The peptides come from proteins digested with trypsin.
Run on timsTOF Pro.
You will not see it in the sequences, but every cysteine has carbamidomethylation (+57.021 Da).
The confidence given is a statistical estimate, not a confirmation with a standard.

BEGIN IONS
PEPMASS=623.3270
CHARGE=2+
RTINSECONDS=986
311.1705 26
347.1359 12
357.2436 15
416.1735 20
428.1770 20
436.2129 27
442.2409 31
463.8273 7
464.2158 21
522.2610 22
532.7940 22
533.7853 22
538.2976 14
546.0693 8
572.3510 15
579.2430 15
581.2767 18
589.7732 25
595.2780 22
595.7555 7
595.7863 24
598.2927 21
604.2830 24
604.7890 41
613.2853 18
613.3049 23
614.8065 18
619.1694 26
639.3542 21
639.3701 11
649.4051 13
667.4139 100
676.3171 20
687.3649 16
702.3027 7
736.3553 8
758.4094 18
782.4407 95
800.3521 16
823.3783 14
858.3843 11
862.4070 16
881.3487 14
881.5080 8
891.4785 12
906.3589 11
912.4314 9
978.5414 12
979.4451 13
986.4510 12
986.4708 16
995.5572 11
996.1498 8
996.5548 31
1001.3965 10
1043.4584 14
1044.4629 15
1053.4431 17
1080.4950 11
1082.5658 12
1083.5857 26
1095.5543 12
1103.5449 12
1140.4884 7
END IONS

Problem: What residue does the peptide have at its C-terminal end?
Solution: K, that is, lysine.

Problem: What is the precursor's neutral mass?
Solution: 1244.639 Da, obtained as 2 × (m/z − 1.00728).

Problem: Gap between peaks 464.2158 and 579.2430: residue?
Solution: The gap equals 115.0272 and corresponds to aspartate (D), which has a residue mass of 115.0269.

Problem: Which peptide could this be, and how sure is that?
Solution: YSNVDPNVLPK
Assignment confidence: 99%
Alternatives: none close

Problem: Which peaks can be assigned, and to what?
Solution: 667.4139 -> y6, 782.4407 -> y7, 311.1705 -> internal-PNV, 532.7940 -> y10-H2O++, 464.2158 -> b4, 614.8065 -> precursor-NH3++, 357.2436 -> y3, 579.2430 -> b5, 978.5414 -> y9-NH3, 347.1359 -> b3-H2O, 1082.5658 -> y10, 995.5572 -> y9, 881.5080 -> y8